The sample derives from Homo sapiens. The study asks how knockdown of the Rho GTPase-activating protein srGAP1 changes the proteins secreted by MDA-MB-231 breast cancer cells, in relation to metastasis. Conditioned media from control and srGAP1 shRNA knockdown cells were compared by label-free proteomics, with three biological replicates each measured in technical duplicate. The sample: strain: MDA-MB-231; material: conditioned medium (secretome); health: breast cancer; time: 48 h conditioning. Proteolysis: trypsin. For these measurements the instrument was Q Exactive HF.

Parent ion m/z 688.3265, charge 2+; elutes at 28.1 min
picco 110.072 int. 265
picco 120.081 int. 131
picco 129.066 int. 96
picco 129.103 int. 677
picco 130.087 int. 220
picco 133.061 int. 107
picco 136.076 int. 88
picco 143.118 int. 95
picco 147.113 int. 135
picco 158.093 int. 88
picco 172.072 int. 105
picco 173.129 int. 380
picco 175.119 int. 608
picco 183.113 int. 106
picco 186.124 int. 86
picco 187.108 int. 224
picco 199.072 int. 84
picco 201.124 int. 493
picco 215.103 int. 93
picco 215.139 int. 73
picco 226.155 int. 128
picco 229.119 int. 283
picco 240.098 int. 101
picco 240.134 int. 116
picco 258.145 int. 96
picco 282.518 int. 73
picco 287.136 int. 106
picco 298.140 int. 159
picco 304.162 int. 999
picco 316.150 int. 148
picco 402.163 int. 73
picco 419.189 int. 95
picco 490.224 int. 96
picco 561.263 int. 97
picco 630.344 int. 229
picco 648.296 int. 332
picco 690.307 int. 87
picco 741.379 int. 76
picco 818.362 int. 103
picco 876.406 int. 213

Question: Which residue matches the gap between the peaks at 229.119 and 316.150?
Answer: Measured gap 87.031 versus residue mass 87.032: a match to serine (S).

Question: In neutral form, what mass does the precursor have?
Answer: Applying (m/z − 1.00728) × 2 yields 1374.638 Da.

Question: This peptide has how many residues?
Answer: 12 residues long.

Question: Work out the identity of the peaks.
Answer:
175.119	y1
304.162	y2
419.189	y3
490.224	y4
561.263	y5
690.307	y6
818.362	y7
229.119	b2
316.150	b3
158.093	y1-NH3
287.136	y2-NH3
402.163	y3-NH3
298.140	b3-H2O
201.124	a2

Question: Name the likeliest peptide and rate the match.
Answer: VESLEQEAAN(+0.98)ER (99%)

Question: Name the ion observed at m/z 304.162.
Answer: m/z: 304.162 | Ion: y2 | Description: the last 2 residues (ER), charge 1+